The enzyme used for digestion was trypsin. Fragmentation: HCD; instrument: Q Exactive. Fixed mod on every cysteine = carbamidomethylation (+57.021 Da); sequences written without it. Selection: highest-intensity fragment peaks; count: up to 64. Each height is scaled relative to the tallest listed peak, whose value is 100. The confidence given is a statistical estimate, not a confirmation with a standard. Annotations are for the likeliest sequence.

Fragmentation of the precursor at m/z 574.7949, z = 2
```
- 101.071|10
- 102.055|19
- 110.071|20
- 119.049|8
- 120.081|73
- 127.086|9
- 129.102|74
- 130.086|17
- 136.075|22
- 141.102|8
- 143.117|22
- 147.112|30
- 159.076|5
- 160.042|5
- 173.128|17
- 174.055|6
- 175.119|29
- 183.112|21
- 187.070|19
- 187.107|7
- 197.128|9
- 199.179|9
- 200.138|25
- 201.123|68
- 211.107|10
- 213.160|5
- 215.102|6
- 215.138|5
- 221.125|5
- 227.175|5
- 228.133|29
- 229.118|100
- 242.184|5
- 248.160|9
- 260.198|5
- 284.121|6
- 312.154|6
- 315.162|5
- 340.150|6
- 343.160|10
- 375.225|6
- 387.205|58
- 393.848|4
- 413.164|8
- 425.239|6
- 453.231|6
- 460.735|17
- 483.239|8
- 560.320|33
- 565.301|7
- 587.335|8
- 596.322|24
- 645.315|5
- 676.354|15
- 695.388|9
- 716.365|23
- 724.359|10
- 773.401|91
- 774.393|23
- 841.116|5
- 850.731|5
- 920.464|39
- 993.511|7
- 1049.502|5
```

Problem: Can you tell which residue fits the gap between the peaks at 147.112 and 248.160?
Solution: A difference of 101.048 is observed; it matches threonine (T), residue mass 101.048.

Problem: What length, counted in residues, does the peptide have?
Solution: It has 10 residues.

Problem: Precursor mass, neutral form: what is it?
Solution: Result 1147.575 Da; calc: (m/z − 1.00728) × 2.

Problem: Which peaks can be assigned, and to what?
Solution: 147.112 = y1 | 248.160 = y2 | 676.354 = y6 | 773.401 = y7 | 387.205 = y7 2+ | 920.464 = y8 | 460.735 = y8 2+ | 1049.502 = y9 | 229.118 = b2 | 129.102 = y1-H2O | 130.086 = y1-NH3 | 211.107 = b2-H2O | 201.123 = a2 | 159.076 = internal-GE-CO | 187.070 = internal-GE | 197.128 = internal-LT-H2O | 215.138 = internal-LT | 284.121 = internal-PGE | 413.164 = internal-PGEE | 102.055 = imm E | 120.081 = imm F

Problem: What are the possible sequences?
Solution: VEFPGEELTK
Confidence in the match: very strong